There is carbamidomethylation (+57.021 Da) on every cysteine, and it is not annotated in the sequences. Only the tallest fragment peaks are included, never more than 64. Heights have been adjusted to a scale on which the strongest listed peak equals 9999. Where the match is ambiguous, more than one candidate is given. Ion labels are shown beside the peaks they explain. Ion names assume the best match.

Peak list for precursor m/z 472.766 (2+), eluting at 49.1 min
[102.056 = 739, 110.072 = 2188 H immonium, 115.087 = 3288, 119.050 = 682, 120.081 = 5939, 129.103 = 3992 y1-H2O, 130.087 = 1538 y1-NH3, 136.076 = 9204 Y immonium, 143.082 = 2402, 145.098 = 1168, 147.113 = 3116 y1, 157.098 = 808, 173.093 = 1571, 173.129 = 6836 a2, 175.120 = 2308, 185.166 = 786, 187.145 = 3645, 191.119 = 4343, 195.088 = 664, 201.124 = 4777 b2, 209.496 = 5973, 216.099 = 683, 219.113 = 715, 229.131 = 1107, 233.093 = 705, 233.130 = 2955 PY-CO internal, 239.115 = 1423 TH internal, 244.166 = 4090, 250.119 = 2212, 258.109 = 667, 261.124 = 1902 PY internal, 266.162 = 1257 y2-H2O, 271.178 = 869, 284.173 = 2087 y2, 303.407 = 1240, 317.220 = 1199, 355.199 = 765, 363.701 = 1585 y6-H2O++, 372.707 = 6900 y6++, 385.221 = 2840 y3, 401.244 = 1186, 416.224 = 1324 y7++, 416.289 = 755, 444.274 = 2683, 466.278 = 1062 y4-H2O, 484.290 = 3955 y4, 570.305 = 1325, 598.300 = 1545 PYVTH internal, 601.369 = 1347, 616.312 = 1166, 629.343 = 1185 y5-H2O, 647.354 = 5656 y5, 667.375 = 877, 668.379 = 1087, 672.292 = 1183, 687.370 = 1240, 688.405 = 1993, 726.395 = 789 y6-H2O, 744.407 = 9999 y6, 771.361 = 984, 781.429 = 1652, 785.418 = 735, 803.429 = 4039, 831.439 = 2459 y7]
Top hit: ISPYVTHK (99%)
Calculated mass: 943.5127 Da | Intensity explained: 53% | From protein: Pyruvate carboxylase (Pcb, Q0E9E2) | Protein positions: 609-616 | Measured neutral mass: 943.517 Da | Order taken from the database: none

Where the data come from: Organism of origin: Drosophila melanogaster. The protease used was trypsin. Fragmentation method: HCD.